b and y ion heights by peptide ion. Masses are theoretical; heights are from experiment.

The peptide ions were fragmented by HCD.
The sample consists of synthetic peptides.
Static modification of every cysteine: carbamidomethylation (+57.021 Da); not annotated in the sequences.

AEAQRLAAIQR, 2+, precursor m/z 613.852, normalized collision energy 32
175.119 / 398 (y1)
201.087 / 158 (b2)
272.124 / 46 (b3)
303.178 / 66 (y2)
370.706 / 9 (b7++)
400.183 / 10 (b4)
406.225 / 30 (b8++)
414.264 / 10 (y7++)
416.262 / 47 (y3)
478.293 / 28 (y8++)
487.299 / 91 (y4)
513.812 / 999 (y9++)
556.284 / 69 (b5)
558.336 / 200 (y5)
578.333 / 13 (y10++)
669.368 / 17 (b6)
671.420 / 229 (y6)
740.405 / 72 (b7)
811.442 / 217 (b8)
924.526 / 248 (b9)
1052.585 / 259 (b10)

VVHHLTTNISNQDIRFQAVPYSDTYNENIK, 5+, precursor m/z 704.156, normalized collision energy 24
147.113 / 116 (y1)
199.144 / 41 (b2)
260.197 / 29 (y2)
336.203 / 25 (b3)
374.240 / 55 (y3)
390.698 / 70 (y6++)
441.222 / 94 (y7++)
451.746 / 263 (b8++)
487.248 / 63 (b13+++)
498.735 / 40 (y8++)
503.282 / 153 (y4)
508.288 / 227 (b9++)
542.251 / 45 (y9++)
551.804 / 119 (b10++)
608.825 / 53 (b11++)
617.325 / 376 (y5)
625.999 / 28 (b16+++)
668.685 / 382 (b17+++)
672.309 / 794 (y11++)
686.681 / 205 (y17+++)
692.364 / 999 (b18+++)
721.844 / 43 (y12++)
725.387 / 115 (b19+++)
730.368 / 123 (b13++)
780.389 / 327 (y6)
786.910 / 71 (b14++)
872.429 / 95 (y22+++)
879.445 / 176 (b23+++)
881.436 / 228 (y7)
902.484 / 88 (b8)
996.463 / 155 (y8)
1002.524 / 63 (b17++)
1038.043 / 483 (b18++)
1083.495 / 225 (y9)
1087.577 / 360 (b19++)
1246.559 / 40 (y10)
1343.611 / 123 (y11)

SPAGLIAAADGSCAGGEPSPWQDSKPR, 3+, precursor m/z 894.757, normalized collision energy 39
175.119 / 556 (y1)
185.092 / 529 (b2)
256.129 / 251 (b3)
272.172 / 619 (y2)
313.151 / 523 (b4)
400.267 / 132 (y3)
426.235 / 365 (b5)
487.299 / 992 (y4)
507.262 / 193 (y8++)
539.319 / 156 (b6)
602.326 / 430 (y5)
610.356 / 173 (b7)
681.393 / 110 (b8)
730.384 / 284 (y6)
916.464 / 225 (y7)
1013.516 / 541 (y8)
1100.548 / 124 (y9)
1197.601 / 999 (y10)
1440.687 / 217 (y13)

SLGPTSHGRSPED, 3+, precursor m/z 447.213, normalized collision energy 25
134.045 / 4 (y1)
201.123 / 82 (b2)
258.145 / 10 (b3)
360.140 / 13 (y3)
399.180 / 14 (y7++)
442.696 / 24 (y8++)
447.172 / 4 (y4)
447.233 / 8 (b9++)
490.749 / 1 (b10++)
493.220 / 15 (y9++)
541.747 / 78 (y10++)
570.257 / 999 (y11++)
603.273 / 5 (y5)
603.797 / 3 (b12++)
626.799 / 34 (y12++)
660.295 / 46 (y6)
797.354 / 25 (y7)
884.386 / 19 (y8)
985.433 / 14 (y9)

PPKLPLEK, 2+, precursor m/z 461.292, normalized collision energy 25
147.113 / 176 (y1)
195.113 / 38 (b2)
267.176 / 5 (b5++)
276.155 / 54 (y2)
323.208 / 40 (b3)
323.718 / 12 (b6++)
364.239 / 60 (y6++)
388.239 / 73 (b7++)
389.239 / 4 (y3)
412.766 / 999 (y7++)
436.292 / 50 (b4)
486.292 / 139 (y4)
533.345 / 6 (b5)
599.376 / 95 (y5)
646.429 / 78 (b6)
727.471 / 132 (y6)
775.471 / 232 (b7)
824.524 / 564 (y7)

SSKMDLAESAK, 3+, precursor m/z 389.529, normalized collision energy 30
147.113 / 726 (y1)
175.071 / 98 (b2)
218.150 / 368 (y2)
253.134 / 43 (y5++)
275.121 / 132 (b5++)
303.166 / 90 (b3)
305.182 / 790 (y3)
331.663 / 16 (b6++)
434.225 / 769 (y4)
496.758 / 52 (y9++)
505.262 / 902 (y5)
540.274 / 74 (y10++)
549.234 / 999 (b5)
618.346 / 120 (y6)
662.318 / 333 (b6)
733.355 / 156 (b7)
733.373 / 156 (y7)
864.413 / 205 (y8)

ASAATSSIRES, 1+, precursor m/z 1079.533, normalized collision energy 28
301.151 / 98 (b4)
391.194 / 195 (y3)
504.278 / 146 (y4)
576.262 / 98 (b7)
591.310 / 106 (y5)
678.342 / 145 (y6)
689.346 / 72 (b8)
845.448 / 741 (b9)
850.427 / 104 (y8)
974.490 / 999 (b10)

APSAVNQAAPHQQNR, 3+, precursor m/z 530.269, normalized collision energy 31
169.097 / 379 (b2)
175.119 / 111 (y1)
256.129 / 225 (b3)
289.162 / 54 (y2)
327.166 / 113 (b4)
341.673 / 75 (y5++)
390.199 / 376 (y6++)
417.220 / 102 (y3)
425.718 / 93 (y7++)
426.235 / 111 (b5)
461.236 / 118 (y8++)
525.265 / 165 (y9++)
545.279 / 198 (y4)
582.287 / 618 (y10++)
631.821 / 382 (y11++)
667.340 / 446 (y12++)
668.336 / 162 (b7)
682.338 / 153 (y5)
710.856 / 999 (y13++)
739.373 / 67 (b8)
759.382 / 212 (y14++)
779.391 / 835 (y6)
850.428 / 303 (y7)
921.465 / 179 (y8)
1049.524 / 36 (y9)
1163.566 / 39 (y10)

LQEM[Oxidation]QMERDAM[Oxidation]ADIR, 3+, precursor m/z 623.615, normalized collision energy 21
175.119 / 19 (y1)
242.150 / 310 (b2)
288.203 / 351 (y2)
371.193 / 42 (b3)
474.267 / 22 (y4)
482.237 / 34 (y8++)
518.228 / 12 (b4)
531.739 / 8 (b8++)
546.759 / 41 (y9++)
589.252 / 36 (b9++)
612.279 / 320 (y10++)
621.302 / 39 (y5)
624.771 / 45 (b10++)
646.286 / 15 (b5)
676.308 / 71 (y11++)
692.340 / 16 (y6)
698.289 / 50 (b11++)
733.807 / 15 (b12++)
749.826 / 152 (y12++)
777.327 / 12 (b6)
791.321 / 293 (b13++)
807.367 / 7 (y7)
814.347 / 999 (y13++)
878.377 / 96 (y14++)
906.370 / 14 (b7)